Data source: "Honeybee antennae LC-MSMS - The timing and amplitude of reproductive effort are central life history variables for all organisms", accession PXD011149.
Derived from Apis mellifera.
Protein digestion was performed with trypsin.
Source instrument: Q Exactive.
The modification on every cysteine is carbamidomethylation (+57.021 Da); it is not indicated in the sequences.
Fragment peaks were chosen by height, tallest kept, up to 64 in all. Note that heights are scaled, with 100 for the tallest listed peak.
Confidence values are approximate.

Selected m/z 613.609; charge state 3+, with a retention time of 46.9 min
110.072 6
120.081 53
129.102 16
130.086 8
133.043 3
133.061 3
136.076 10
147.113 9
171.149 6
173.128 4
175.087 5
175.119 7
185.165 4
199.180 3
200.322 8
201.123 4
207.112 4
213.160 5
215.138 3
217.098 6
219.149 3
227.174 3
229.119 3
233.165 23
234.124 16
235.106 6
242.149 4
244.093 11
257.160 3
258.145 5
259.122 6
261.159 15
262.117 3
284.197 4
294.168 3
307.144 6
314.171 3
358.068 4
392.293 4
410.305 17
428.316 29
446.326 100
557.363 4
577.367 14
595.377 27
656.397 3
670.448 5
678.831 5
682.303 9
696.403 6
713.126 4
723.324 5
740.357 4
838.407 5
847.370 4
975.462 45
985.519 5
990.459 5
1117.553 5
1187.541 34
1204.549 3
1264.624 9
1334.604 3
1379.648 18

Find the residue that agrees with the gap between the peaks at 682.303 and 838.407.
The interval measures 156.104 and matches arginine (R), residue mass 156.101.

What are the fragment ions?
147.11 = y1, 307.14 = y2, 682.30 = y5, 838.41 = y6, 975.46 = y7, 1187.54 = y9, 1334.60 = y10, 262.12 = b2, 129.10 = y1-H2O, 130.09 = y1-NH3, 723.32 = y11-NH3^2, 234.12 = a2, 110.07 = imm. H, 120.08 = imm. F, 133.04 = imm. C(cam)

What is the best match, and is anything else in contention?
1. NFDQFPDHRPMFCK (very strong, 99%)

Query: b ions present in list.
b2.

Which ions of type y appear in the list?
y1, y2, y5, y6, y7, y9 and y10.

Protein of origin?
Cytochrome P450 9e2 (408452, A0A7M7R6F2), residues 99 to 112.

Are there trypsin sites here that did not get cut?
No.